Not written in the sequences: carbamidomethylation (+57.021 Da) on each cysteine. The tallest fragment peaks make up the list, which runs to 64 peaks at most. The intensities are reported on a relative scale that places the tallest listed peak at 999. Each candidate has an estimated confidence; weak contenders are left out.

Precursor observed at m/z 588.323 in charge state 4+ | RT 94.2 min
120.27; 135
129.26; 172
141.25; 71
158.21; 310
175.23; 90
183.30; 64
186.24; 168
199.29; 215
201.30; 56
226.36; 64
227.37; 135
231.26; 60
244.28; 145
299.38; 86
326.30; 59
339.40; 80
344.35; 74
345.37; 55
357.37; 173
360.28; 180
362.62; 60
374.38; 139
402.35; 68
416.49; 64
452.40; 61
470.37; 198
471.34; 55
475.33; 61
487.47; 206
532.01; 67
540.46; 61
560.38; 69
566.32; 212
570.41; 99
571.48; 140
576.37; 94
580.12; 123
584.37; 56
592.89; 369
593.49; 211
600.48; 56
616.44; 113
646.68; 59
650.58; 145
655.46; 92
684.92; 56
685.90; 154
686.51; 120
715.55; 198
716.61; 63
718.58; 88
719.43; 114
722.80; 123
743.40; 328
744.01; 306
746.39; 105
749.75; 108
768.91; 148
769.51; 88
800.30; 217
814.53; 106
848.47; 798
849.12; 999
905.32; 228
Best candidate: NALDKIPLDADLRDAIELAQR (very high, 99%)
PTMs: none
Theoretical neutral mass: 2349.2652 Da
Bond coverage: 16 of 20
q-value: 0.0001
Stretches of unproven order: L12-R13, D14-I16, A19-Q20
Peak identities:
m/z 158.21: a2
m/z 175.23: y1
m/z 186.24: b2
m/z 244.28: y4++
m/z 299.38: b3
m/z 357.37: y3-NH3
m/z 374.38: y3
m/z 470.37: y4-NH3
m/z 471.34: y4-NH3 iso1
m/z 487.47: y4
m/z 566.32: y15+++
m/z 592.89: y10++
m/z 616.44: y5
m/z 646.68: y17+++
m/z 650.58: y11++
m/z 655.46: b6
m/z 685.90: y12++
m/z 718.58: b13++
m/z 722.80: y19+++
m/z 743.40: y13++
m/z 746.39: y20+++
m/z 800.30: y14++
m/z 848.47: y15++
m/z 905.32: y16++

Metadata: The sample: organism: Salmonella enterica serovar Typhimurium; material: cells; medium: M9CA medium with glucose. Protein cleavage by trypsin. The peptides were measured on Orbitrap Fusion Lumos. Fragment m/z values are accurate only to about 0.5.